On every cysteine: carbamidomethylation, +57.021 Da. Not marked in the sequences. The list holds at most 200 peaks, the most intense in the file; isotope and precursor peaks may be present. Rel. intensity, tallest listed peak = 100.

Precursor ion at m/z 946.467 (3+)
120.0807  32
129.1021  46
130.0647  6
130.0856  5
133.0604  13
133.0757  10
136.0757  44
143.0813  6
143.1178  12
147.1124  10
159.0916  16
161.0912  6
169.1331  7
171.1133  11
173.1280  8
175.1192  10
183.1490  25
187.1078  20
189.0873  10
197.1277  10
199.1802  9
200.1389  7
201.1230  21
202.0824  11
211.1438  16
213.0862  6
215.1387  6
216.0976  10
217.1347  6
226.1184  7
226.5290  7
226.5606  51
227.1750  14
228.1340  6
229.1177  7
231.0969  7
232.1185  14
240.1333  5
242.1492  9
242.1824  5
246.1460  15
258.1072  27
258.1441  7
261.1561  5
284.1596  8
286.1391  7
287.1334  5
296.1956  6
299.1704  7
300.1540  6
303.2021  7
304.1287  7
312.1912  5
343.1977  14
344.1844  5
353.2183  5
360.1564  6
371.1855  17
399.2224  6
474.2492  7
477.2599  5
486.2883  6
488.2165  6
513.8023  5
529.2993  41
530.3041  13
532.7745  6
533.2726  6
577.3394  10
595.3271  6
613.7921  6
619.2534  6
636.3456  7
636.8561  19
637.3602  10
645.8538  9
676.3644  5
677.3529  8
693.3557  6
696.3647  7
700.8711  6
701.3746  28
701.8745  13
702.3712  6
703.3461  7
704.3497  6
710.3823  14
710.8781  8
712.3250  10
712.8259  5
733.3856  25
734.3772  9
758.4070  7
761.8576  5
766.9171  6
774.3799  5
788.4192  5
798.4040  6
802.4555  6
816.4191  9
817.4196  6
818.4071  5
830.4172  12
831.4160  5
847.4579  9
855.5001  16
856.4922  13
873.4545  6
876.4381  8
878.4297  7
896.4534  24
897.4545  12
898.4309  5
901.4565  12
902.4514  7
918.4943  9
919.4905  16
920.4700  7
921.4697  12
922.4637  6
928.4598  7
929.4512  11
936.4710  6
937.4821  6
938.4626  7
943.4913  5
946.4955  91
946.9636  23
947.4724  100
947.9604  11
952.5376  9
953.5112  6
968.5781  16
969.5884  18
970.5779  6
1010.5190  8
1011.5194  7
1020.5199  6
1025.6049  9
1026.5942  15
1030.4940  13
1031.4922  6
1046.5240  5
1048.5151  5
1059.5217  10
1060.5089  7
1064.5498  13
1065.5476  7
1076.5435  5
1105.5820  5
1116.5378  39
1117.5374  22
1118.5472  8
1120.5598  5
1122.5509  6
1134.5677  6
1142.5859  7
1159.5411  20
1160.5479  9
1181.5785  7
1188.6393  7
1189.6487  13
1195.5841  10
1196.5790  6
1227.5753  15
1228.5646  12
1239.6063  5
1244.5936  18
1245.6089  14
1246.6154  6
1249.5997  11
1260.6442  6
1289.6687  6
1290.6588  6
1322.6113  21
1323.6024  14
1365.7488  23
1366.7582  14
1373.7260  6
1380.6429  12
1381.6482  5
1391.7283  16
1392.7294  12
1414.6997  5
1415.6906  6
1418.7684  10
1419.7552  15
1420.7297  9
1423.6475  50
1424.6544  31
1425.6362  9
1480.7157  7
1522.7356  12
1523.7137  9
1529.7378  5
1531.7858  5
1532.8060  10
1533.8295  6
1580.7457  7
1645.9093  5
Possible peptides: {"TSIKFPFDQMLDGIQGYYGFPEGVK": 0.99}
Mods: none
Molecular formula: C133H193N29O38S
Calculated mass: 2836.3782 Da
Intensity explained: 24%
Bond coverage: 17 of 24
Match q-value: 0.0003
Species: Fervidobacterium pennivorans
Matched peaks: 120.0807 is imm F, 129.1021 is y1-H2O, 130.0856 is y1-NH3, 136.0757 is imm Y, 147.1124 is y1, 161.0912 is a2, 189.0873 is b2, 284.1596 is b3-H2O, 286.1391 is int(LDG), 299.1704 is int(GIQ), 303.2021 is y3, 360.1564 is int(PFD), 399.2224 is int(LDGI), 488.2165 is int(PFDQ), 529.2993 is y5, 530.3041 is y5 iso1, 532.7745 is b9 2+, 533.2726 is b9 2+ iso1, 577.3394 is b5, 613.7921 is y11-H2O 2+, 619.2534 is int(PFDQM), 676.3644 is y6, 703.3461 is b12-H2O 2+, 733.3856 is y7, 878.4297 is y8-H2O, 896.4534 is y8, 897.4545 is y8 iso1, 936.4710 is b8, 937.4821 is b8 iso1, 1046.5240 is b9-H2O, 1059.5217 is y9, 1064.5498 is b9, 1065.5476 is b9 iso1, 1116.5378 is y10, 1117.5374 is y10 iso1, 1118.5472 is y10 iso2, 1195.5841 is b10, 1196.5790 is b10 iso1, 1227.5753 is y11-NH3, 1244.5936 is y11, 1290.6588 is b11-H2O, 1414.6997 is y13, 1480.7157 is b13, 1529.7378 is y14

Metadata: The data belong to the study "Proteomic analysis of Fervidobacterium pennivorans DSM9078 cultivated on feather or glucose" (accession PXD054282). Sample source (organism): Fervidobacterium pennivorans DSM 9078. Enzymatic digestion was performed using trypsin. The measurements were made on Orbitrap Exploris 480.